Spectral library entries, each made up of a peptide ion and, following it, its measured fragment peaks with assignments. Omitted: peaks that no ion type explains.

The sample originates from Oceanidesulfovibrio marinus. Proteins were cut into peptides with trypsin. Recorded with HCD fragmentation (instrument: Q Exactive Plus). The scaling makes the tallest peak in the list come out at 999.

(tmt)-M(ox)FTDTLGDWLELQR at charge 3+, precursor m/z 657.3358
102.055 ... 36 imm(E)
120.081 ... 999 imm(F)
159.091 ... 180 imm(W)
175.119 ... 60 y1
230.170 ... 188 whole tag
303.177 ... 22 y2
416.261 ... 47 y3
545.304 ... 74 y4
676.350 ... 24 b4-CH4SO
740.348 ... 21 b4
823.386 ... 21 b5-H2O
841.396 ... 53 b5
844.467 ... 43 y6
1016.515 ... 57 y8
1062.535 ... 20 b8-CH4SO
1126.531 ... 24 b8
Confidence: confident, 99%

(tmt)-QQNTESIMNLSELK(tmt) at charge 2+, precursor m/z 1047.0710
230.170 ... 750 whole tag
330.233 ... 111 a1
358.228 ... 452 b1
376.275 ... 777 y1
458.292 ... 51 a2
486.286 ... 222 b2
489.360 ... 437 y2
572.334 ... 33 a3
600.331 ... 191 b3
618.403 ... 156 y3
673.382 ... 26 a4
701.376 ... 142 b4
705.435 ... 254 y4
802.427 ... 27 a5
812.409 ... 25 b5-H2O
818.518 ... 148 y5
830.422 ... 272 b5
917.453 ... 176 b6
1012.526 ... 57 b7-H2O
1030.538 ... 226 b7
1038.065 ... 391 precursor-H2O^2
1038.560 ... 999 precursor-NH3^2
1063.602 ... 263 y7
1161.576 ... 106 b8
1176.687 ... 62 y8
1263.718 ... 187 y9
1275.616 ... 114 b9
1388.704 ... 137 b10
1392.761 ... 70 y10
1475.730 ... 85 b11
1493.807 ... 55 y11
1586.773 ... 36 b12-H2O
1587.764 ... 40 b12-NH3
1604.780 ... 113 b12
1607.845 ... 86 y12
1717.861 ... 122 b13
1735.911 ... 102 y13
Confidence: confident, 99%

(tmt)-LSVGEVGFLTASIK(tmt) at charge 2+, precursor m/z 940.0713
120.081 ... 260 imm(F)
230.170 ... 216 whole tag
315.259 ... 48 a1
343.254 ... 130 b1
376.275 ... 182 y1
430.286 ... 71 b2
489.360 ... 44 y2
529.355 ... 49 b3
576.392 ... 61 y3
647.427 ... 37 y4
715.417 ... 85 b5
748.478 ... 30 y5
814.487 ... 66 b6
861.563 ... 37 y6
871.513 ... 25 b7
931.072 ... 42 precursor-H2O^2
931.546 ... 999 precursor-NH3^2
1018.582 ... 27 b8
1065.651 ... 65 y8
1164.723 ... 34 y9
1350.782 ... 32 y11
1536.892 ... 32 y13
Confidence: confident, 99%